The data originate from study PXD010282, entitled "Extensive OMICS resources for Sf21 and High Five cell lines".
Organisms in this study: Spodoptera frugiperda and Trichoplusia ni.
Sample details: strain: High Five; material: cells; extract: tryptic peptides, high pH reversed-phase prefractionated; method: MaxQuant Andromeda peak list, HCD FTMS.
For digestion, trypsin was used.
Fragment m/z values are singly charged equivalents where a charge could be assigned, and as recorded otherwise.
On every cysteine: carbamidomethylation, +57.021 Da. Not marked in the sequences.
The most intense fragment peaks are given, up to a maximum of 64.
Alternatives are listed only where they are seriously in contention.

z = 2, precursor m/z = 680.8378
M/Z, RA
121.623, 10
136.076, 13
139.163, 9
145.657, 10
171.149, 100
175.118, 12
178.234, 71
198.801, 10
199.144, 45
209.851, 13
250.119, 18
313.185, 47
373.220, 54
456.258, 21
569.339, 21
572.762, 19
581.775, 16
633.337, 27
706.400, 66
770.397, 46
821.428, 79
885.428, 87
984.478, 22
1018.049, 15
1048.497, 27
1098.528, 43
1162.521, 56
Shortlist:
1. VVNYN[+0.9840]HLM[+15.9949]PTR [99%]
Mods: deamidation on N5 and oxidation on M8 | Chemical formula: C59H93N17O18S | Calculated monoisotopic mass: 1359.6605 Da | Precursor error: +0.4 ppm
Fragment ions: 136.076 [imm. Y], 171.149 [a2], 175.118 [y1], 199.144 [b2], 313.185 [b3], 373.220 [y3], 456.258 [y4-CH4SO], 569.339 [y5-CH4SO], 572.762 [y9-H2O^2+], 581.775 [y9^2+], 633.337 [y5], 706.400 [y6-CH4SO], 770.397 [y6], 821.428 [y7-CH4SO], 885.428 [y7], 1048.497 [y8], 1098.528 [y9-CH4SO], 1162.521 [y9]